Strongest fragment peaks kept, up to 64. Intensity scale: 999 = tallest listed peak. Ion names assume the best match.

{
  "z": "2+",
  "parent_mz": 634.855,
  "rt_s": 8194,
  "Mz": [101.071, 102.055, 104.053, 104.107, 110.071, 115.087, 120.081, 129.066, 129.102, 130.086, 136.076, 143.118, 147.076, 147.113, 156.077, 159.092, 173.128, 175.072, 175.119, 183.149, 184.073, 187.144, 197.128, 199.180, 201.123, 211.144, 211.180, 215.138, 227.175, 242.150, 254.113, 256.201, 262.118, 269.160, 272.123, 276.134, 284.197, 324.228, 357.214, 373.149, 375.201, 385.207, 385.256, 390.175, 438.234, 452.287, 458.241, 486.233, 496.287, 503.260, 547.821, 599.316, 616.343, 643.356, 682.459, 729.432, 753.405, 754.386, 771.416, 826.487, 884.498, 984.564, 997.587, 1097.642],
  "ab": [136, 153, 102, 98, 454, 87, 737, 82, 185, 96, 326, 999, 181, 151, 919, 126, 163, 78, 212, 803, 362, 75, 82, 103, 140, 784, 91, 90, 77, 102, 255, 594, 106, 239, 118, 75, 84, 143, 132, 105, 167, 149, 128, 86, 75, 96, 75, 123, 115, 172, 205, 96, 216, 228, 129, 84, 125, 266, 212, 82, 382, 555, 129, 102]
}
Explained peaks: 156.077 [y1], 269.160 [y2], 496.287 [y4], 643.356 [y5], 771.416 [y6], 884.498 [y7], 997.587 [y8], 547.821 [y9²⁺], 175.072 [b2], 272.123 [b3], 385.207 [b4], 754.386 [y6-NH3], 254.113 [b3-H2O], 147.076 [a2], 357.214 [a4], 324.228 [PLI internal], 375.201 [FNL internal], 390.175 [QFN internal], 452.287 [PLIQ internal], 503.260 [IQFN internal], 101.071 [immonium Q], 110.071 [immonium H], 120.081 [immonium F]
Possible identities: {"SSPLIQFNLLH": "99%"}
Calculated monoisotopic mass: 1267.6925 Da
Bond coverage: 8 of 10
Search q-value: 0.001
Observed mass: 1267.695 Da

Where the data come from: The material is from Mus musculus. The protein sample was treated with trypsin for digestion. Spectra were acquired by HCD fragmentation; the instrument was Q Exactive Plus.